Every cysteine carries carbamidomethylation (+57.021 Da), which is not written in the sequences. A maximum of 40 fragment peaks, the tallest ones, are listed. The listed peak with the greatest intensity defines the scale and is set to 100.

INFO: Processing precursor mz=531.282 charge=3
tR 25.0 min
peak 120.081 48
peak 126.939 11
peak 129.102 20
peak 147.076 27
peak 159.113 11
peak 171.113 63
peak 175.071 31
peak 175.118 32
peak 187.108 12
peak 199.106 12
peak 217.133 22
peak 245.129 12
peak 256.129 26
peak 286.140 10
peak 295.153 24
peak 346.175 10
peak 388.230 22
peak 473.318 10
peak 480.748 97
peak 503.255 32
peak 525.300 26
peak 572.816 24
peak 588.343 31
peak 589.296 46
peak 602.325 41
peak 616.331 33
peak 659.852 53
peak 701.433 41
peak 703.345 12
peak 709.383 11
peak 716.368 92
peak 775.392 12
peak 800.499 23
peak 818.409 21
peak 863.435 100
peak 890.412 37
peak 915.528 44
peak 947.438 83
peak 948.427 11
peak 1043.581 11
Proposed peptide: SSVSSTQDVIDAVKR
Match confidence: 99%
Lower-ranked matches: none in contention
Mods: none
Molecular formula: C65H114N20O26
Monoisotopic mass: 1590.8213 Da
Cleavages seen: 11 of 14
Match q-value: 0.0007
Observed mass: 1590.824 Da
Residues the ladder does not order: A12-K14
Ion assignments: 659.852 [y12++], 915.528 [y8], 701.433 [y6], 616.331 [y11++], 175.118 [y1], 588.343 [y5], 175.071 [b2], 147.076 [a2], 256.129 [b3-H2O], 572.816 [y10++], 800.499 [y7], 1043.581 [y9], 709.383 [y13++], 286.140 [int DAV], 473.318 [y4]

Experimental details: Proteins were proteolysed with trypsin. The method of fragmentation was HCD.